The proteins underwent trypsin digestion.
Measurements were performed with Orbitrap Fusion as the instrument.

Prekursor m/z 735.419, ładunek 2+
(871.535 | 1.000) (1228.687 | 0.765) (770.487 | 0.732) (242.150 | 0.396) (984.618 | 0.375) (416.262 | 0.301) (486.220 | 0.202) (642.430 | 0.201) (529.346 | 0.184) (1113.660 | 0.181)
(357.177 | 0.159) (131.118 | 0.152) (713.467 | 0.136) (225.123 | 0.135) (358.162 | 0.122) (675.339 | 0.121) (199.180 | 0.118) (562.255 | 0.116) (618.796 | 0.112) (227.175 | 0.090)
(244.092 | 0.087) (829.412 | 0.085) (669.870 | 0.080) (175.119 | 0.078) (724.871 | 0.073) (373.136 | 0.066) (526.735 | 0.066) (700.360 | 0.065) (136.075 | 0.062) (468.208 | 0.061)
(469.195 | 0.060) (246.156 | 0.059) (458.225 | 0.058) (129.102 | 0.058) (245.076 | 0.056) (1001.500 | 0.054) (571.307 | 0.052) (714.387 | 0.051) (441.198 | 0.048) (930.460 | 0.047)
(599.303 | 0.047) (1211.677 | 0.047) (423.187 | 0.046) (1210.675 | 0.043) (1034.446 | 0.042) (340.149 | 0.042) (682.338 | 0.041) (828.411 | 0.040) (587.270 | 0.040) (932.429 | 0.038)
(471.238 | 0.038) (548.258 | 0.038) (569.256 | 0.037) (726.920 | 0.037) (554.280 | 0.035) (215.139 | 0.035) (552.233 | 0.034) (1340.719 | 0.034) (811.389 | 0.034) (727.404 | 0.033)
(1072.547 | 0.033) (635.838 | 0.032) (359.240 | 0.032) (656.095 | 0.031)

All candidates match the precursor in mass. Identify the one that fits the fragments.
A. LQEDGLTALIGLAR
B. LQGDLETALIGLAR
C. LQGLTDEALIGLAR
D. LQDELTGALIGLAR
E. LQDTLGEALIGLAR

Option: D; peptide: LQDELTGALIGLAR. b and y ions matched to peaks: 12 for A, 10 for B, 10 for C, 17 for D and 14 for E.

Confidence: 0.99
Peak assignments:
175.119,y1
199.180,internal LI-CO
215.139,internal LT
225.123,b2-NH3
227.175,internal LI
242.150,b2
244.092,internal QD
245.076,internal DE
246.156,y2
340.149,b3-NH3
357.177,b3
358.162,internal DEL
359.240,y3
373.136,internal QDE
416.262,y4
458.225,a4
468.208,b4-H2O
469.195,b4-NH3
486.220,b4
529.346,y5
571.307,a5
599.303,b5
642.430,y6
669.870,y13-H2O^2
682.338,b6-H2O
713.467,y7
770.487,y8
811.389,b8-NH3
828.411,b8
871.535,y9
984.618,y10
1113.660,y11
1210.675,y12-H2O
1211.677,y12-H2O+i
1228.687,y12